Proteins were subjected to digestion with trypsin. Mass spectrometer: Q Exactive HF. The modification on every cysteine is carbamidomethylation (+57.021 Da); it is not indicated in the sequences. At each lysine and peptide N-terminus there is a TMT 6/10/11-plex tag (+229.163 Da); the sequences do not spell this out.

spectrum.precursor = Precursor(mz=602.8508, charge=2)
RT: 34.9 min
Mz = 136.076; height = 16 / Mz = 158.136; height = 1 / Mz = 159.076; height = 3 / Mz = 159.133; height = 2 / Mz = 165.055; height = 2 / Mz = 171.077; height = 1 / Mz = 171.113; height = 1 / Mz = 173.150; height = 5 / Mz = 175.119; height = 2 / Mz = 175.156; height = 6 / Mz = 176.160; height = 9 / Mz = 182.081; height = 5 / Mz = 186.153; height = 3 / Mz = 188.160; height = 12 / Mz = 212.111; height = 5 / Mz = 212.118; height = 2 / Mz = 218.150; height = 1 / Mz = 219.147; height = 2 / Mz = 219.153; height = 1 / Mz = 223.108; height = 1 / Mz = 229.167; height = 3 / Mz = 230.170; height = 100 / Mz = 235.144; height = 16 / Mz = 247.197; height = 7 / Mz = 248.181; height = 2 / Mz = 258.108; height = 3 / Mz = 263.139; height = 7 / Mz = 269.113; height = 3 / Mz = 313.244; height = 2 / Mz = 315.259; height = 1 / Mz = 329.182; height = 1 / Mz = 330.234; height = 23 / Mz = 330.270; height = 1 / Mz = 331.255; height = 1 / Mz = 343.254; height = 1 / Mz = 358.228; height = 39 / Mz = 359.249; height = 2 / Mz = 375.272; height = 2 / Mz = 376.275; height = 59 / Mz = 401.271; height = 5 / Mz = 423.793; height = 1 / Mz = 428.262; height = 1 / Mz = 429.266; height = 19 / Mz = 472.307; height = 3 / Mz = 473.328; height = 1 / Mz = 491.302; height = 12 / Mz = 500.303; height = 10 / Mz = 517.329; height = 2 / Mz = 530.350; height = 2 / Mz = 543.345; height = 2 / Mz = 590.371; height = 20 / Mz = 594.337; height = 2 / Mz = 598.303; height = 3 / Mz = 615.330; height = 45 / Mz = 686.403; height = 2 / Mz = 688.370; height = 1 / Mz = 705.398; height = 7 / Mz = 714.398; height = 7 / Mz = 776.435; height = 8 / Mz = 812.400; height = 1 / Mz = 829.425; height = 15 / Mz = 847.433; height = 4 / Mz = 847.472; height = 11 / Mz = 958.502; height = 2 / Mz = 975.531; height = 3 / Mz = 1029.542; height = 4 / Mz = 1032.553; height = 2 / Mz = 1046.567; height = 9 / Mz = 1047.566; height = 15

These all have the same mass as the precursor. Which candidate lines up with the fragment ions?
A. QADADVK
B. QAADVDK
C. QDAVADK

B; QAADVDK.

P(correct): 0.99
What each peak is: 376.275 is y1 | 491.302 is y2 | 590.371 is y3 | 705.398 is y4 | 776.435 is y5 | 847.472 is y6 | 358.228 is b1 | 429.266 is b2 | 500.303 is b3 | 615.330 is b4 | 714.398 is b5 | 829.425 is b6 | 359.249 is y1-NH3 | 688.370 is y4-NH3 | 598.303 is b4-NH3 | 812.400 is b6-NH3 | 330.234 is a1 | 401.271 is a2 | 472.307 is a3 | 686.403 is a5 | 594.337 is parent-NH3++ | 258.108 is internal-AAD | 230.170 is intact tag